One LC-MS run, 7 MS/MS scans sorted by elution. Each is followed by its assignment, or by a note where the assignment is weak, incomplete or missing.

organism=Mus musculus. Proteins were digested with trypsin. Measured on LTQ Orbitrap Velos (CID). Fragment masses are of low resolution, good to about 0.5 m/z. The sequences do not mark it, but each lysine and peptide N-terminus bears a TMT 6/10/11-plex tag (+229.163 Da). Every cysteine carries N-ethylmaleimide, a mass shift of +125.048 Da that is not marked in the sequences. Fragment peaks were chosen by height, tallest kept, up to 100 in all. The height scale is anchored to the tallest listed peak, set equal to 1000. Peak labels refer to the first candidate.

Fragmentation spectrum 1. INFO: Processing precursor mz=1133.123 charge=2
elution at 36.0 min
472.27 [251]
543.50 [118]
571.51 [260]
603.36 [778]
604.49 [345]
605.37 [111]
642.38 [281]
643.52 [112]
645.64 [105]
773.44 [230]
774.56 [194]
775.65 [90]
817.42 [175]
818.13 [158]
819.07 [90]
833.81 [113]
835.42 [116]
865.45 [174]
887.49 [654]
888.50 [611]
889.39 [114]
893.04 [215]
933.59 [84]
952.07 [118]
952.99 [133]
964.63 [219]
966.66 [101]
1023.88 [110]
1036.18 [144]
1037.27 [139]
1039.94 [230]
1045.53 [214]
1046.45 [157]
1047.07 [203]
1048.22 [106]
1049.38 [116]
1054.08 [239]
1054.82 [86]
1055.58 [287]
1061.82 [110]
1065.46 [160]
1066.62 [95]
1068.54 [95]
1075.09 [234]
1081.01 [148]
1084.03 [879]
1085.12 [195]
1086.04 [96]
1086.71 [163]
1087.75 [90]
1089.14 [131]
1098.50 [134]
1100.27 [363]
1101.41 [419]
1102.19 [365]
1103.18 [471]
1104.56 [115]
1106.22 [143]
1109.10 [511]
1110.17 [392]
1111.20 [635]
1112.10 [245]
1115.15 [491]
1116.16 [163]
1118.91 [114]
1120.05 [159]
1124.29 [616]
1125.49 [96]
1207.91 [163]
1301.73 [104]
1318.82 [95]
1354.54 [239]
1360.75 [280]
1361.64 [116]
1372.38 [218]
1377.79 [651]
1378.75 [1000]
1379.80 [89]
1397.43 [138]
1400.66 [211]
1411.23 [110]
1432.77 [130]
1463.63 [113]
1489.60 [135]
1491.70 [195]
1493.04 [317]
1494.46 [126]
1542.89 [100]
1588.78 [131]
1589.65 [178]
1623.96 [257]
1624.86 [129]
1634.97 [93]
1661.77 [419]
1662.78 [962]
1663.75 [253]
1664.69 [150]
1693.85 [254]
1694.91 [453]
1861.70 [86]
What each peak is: y3 +AKR (603.36), y5 +FD (865.45), y6 +V (964.63), y10 (1377.79), y11 +N (1491.70), y13 +AM (1693.85), b2 +NQ (472.27), b4 +VA (642.38), b5 +M (773.44), b6 +N (887.49), b13 (1661.77), y10-NH3 (1360.75), b8-NH3 (1068.54), y3 iso1 (604.49), b4 iso1 (643.52), y10-NH3 iso1 (1361.64)
Sequences that fit:
#1 NQVAMNPTNTVFDAKR as its M+1 isotope	moderate, 75%
#2 NQVAMN[Deamidated]PTNTVFDAKR	very low, 20%

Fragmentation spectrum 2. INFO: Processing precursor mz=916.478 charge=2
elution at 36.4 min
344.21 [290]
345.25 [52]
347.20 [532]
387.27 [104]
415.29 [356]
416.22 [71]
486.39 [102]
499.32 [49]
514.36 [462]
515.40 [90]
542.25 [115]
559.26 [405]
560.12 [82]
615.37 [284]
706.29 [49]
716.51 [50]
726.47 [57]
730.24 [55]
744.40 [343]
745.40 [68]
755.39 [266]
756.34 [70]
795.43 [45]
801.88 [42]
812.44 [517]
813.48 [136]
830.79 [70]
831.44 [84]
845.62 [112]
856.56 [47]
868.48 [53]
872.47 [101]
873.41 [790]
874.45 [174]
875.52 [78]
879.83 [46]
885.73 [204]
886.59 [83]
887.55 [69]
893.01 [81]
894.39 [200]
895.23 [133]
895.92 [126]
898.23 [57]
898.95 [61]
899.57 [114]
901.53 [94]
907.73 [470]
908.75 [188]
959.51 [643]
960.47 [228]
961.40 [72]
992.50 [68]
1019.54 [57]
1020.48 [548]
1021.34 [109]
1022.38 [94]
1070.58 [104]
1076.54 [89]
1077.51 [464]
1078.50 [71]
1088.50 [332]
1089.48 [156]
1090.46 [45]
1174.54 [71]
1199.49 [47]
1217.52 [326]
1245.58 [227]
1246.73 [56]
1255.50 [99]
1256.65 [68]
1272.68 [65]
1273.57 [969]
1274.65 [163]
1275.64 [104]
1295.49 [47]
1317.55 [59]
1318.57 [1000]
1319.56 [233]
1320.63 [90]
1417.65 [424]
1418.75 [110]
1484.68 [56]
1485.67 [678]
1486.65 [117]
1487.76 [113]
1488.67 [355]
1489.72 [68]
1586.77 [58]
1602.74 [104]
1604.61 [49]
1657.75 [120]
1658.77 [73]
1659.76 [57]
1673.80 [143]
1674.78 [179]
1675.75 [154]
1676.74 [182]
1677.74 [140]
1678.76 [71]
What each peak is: y3 +TAR (347.20), y5 +PD (559.26), y7 +PV (755.39), y8 +G (812.44), y9 +F (959.51), y10 +E (1088.50), y11 +Q[Deamidated] (1217.52), y12 +T (1318.57), y13 +V (1417.65), y14 +A (1488.67), b1 +N (344.21), b2 +A (415.29), b3 +V (514.36), b4 +T (615.37), b5 +Q[Deamidated] (744.40), b6 +E (873.41), b7 +F (1020.48), b8 +G (1077.51), b9 +P (1174.54), b10 +V (1273.57), b12 +PD (1485.67), b13 +T (1586.77), b14 +A (1657.75), y5-NH3 (542.25), y8-NH3 (795.43), y10-H2O (1070.58), y11-H2O (1199.49), b5-H2O (726.47), a2 (387.27), a3 (486.39), a5 (716.51), a7 (992.50), parent-H2O++ (907.73), b2 iso1 (416.22), b3 iso1 (515.40), y5 iso1 (560.12), b5 iso1 (745.40), y7 iso1 (756.34), y8 iso1 (813.48), b6 iso1 (874.45), y9 iso1 (960.47), b7 iso1 (1021.34), b8 iso1 (1078.50), y10 iso1 (1089.48), b10 iso1 (1274.65), y12 iso1 (1319.56), y13 iso1 (1418.75), b12 iso1 (1486.65), y14 iso1 (1489.72), b14 iso1 (1658.77)
Sequences that fit:
#1 NAVTQ[Deamidated]EFGPVPDTAR	very high, 99%
Order taken from the database: P11-D12

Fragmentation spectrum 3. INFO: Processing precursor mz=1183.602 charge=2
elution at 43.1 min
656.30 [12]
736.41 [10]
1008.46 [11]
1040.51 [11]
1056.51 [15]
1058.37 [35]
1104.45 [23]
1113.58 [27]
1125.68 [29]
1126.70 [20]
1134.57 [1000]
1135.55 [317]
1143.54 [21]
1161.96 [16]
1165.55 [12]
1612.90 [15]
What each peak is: y5-H3PO4 (656.30), parent-H3PO4++ (1134.57)
Sequences that fit:
#1 GPLPAAPPTAPERQPS[Phospho]WER	low, 55%

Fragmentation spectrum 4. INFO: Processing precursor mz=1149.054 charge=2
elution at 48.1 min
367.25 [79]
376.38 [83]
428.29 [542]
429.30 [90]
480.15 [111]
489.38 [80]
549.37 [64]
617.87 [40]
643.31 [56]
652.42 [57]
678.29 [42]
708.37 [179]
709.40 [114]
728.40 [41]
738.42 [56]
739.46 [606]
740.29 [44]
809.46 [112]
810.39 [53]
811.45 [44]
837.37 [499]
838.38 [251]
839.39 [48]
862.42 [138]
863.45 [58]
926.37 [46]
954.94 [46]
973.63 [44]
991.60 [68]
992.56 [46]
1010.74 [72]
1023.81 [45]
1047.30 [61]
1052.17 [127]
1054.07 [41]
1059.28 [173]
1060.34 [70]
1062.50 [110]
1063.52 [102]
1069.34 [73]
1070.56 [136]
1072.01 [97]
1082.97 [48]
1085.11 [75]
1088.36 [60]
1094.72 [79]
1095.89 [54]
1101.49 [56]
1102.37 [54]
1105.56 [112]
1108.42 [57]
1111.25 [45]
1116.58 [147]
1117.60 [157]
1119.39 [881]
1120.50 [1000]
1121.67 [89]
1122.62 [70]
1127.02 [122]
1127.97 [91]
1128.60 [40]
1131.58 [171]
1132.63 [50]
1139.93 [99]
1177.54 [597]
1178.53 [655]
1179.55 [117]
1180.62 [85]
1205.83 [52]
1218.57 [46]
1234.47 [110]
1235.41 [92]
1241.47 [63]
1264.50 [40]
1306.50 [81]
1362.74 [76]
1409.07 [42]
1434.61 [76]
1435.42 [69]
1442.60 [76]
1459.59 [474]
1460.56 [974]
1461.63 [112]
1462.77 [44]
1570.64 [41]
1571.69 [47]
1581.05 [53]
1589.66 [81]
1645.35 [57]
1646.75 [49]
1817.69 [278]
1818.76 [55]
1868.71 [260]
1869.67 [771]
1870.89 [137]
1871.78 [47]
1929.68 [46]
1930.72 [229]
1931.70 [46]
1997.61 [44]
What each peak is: y4 (428.29), y8 (862.42), y11 +GAE (1119.39), y14 +GAD (1362.74), y15 +P (1459.59), b1 +H (367.25), b2 +L (480.15), b3 +C (708.37), b4 +E (837.37), b8 (1177.54), b11 +GAE (1434.61), b15 (1868.71), y11-H2O (1101.49), y15-NH3 (1442.60), y16-H2O (1570.64), y16-NH3 (1571.69), a4 (809.46), b7 or y10 (1062.50), y12 or b9 (1234.47), y4 iso1 (429.30), b4 iso1 (838.38), y8 iso1 (863.45), b11 iso1 (1435.42)
Sequences that fit:
#1 HLCEPGADGAETFADGVPR as its M+1 isotope	very high, 99%
Order taken from the database: G6-D8, G9-E11, T12-D15, G16-R19

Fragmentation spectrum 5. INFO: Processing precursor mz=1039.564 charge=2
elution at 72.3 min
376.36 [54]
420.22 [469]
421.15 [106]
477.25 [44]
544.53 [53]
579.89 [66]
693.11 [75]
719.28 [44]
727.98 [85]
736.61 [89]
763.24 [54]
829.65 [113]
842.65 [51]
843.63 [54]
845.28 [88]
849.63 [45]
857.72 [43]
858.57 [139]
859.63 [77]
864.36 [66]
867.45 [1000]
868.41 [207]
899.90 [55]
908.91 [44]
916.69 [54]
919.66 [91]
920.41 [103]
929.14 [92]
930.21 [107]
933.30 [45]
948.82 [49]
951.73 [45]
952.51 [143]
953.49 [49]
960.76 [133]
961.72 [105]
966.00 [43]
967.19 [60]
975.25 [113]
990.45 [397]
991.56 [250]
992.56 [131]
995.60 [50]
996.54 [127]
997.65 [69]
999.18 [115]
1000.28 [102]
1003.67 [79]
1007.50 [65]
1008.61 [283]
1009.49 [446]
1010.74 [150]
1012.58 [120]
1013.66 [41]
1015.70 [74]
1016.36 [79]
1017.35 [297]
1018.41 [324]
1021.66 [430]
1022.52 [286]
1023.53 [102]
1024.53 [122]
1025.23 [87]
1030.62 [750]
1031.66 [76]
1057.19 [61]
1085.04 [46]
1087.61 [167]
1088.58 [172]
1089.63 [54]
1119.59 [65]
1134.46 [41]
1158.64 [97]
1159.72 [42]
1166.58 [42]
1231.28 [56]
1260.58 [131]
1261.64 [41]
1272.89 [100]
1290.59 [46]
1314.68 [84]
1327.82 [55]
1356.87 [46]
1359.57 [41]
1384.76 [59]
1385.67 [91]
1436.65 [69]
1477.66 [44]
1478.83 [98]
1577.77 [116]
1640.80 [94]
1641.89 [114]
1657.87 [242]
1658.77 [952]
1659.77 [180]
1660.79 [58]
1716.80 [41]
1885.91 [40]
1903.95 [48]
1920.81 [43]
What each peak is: y4 (420.22), y9 (919.66), y10 +A (990.45), y11 +E (1119.59), y15 (1477.66), y17++ +RV (867.45), b8 (1087.61), b9 +A (1158.64), b11 +LL (1384.76), b12++ +S (736.61), b14 +AD (1657.87), b14++ (829.65), y14-NH3 (1359.57), b14-NH3 (1640.80), b17-NH3 (1885.91), a11 (1356.87), y4 iso1 (421.15), y10 iso1 (991.56), b9 iso1 (1159.72), b14-NH3 iso1 (1641.89)
Sequences that fit:
#1 DRVTSAVEALLSADSASR as its M+1 isotope	very high, 99%
Order taken from the database: R2-V3, T4-V7, A13-D14, S15-R18

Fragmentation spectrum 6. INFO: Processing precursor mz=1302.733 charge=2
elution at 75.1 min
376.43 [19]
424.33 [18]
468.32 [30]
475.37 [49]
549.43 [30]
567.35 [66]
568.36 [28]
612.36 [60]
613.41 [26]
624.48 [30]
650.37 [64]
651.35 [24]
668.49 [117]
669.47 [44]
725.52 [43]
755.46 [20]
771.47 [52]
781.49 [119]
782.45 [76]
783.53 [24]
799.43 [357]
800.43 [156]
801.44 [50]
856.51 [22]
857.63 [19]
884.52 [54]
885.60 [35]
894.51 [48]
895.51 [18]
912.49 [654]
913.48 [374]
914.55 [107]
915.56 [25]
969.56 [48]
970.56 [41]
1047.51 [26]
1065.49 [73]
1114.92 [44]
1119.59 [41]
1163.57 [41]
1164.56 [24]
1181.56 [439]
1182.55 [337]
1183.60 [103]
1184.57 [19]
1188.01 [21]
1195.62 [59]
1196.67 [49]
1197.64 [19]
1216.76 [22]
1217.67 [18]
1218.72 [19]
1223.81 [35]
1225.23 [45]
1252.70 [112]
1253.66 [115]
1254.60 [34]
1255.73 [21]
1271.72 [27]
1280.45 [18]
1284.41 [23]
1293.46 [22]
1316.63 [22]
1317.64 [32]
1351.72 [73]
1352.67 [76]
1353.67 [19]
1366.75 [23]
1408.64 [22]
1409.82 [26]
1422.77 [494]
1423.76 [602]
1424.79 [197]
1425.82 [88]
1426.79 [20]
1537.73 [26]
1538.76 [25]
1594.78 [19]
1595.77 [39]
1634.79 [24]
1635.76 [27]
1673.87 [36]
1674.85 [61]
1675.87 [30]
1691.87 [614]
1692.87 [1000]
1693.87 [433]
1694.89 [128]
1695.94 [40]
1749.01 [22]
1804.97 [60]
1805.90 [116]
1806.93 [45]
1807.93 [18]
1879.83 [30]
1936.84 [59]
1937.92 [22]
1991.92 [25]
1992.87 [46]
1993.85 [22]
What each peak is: y2 +VK (475.37), y3 +H (612.36), y4 +L (725.52), y5 +M (856.51), y6 +L (969.56), y8 +PE (1195.62), y9 +G (1252.70), y11 +GI (1422.77), y14 +PGD (1691.87), y15 +I (1804.97), b2 +HT (468.32), b3 +V (567.35), b4 +T (668.49), b5 +M (799.43), b6 +I (912.49), b9 +PGD (1181.56), b11 +GI (1351.72), b12 +G (1408.64), b14 +PE (1634.79), b17 +LML (1991.92), y14-H2O (1673.87), y14-NH3 (1674.85), b3-H2O (549.43), b4-H2O (650.37), b5-H2O (781.49), b6-H2O (894.51), b9-H2O (1163.57), a5 (771.47), a6 (884.52), b3 iso1 (568.36), y3 iso1 (613.41), b4 iso1 (669.47), b5-H2O iso1 (782.45), b5 iso1 (800.43), b6 iso1 (913.48), b9 iso1 (1182.55), y8 iso1 (1196.67), b11 iso1 (1352.67), b14 iso1 (1635.76), y14-NH3 iso1 (1675.87)
Sequences that fit:
#1 HTVTMIPGDGIGPELMLHVK as its M+1 isotope	very high, 99%
Order taken from the database: H1-T2, P7-D9, G10-I11, P13-E14, V19-K20

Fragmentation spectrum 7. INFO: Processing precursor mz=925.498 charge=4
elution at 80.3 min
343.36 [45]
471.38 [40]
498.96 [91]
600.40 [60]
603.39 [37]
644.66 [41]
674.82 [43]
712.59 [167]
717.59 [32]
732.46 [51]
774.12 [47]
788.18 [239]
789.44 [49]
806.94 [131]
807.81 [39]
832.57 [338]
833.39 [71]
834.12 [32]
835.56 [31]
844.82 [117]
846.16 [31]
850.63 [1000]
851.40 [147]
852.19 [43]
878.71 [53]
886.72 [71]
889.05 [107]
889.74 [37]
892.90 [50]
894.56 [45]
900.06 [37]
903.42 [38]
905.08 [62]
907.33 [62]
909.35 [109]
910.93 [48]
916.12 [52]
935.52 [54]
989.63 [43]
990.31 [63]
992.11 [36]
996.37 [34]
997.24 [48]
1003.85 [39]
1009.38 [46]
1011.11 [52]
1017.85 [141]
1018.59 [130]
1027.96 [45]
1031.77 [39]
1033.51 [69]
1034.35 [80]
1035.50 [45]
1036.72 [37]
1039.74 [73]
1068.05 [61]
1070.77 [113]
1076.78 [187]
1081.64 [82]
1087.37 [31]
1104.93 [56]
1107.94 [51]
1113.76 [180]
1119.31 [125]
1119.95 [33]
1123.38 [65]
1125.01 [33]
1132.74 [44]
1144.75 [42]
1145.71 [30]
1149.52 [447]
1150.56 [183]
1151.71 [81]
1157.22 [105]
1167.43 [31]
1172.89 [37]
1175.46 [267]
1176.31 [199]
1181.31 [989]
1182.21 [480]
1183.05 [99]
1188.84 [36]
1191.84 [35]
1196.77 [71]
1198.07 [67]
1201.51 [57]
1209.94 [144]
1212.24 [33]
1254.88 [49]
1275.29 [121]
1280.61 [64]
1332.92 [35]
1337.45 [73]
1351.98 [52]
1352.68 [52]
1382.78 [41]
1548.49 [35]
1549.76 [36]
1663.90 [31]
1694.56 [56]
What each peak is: y3 +AKR (603.39), y4 +E (732.46), y6++ +TY (498.96), y12 (1663.90), y12++ (832.57), y13++ +K (1011.11), y14+++ +N (712.59), y16++ +PE (1181.31), y17++ +G (1209.94), y17+++ (806.94), y18++ +M (1275.29), y18+++ (850.63), y19++ +D (1332.92), y19+++ (889.05), y24+++ (1076.78), y25+++ +Q (1119.31), b1 +L (343.36), b2 +Q (471.38), b3 +E (600.40), b6 +MGF (935.52), b7 +V (1034.35), b8 +D (1149.52), b9 +M (1280.61), b14++ (1017.85), b23++ (1548.49), b25+++ +AK (1175.46), y24-H2O+++ (1070.77), b5 or y16+++ (788.18), b7 iso1 (1035.50), b8 iso1 (1150.56)
Sequences that fit:
#1 LQEMGFVDMGPENKPLSLQETYEAKR as its M+1 isotope	very high, 98%
Order taken from the database: M4-F6, P11-E12, P15-E20, T21-Y22, A24-K25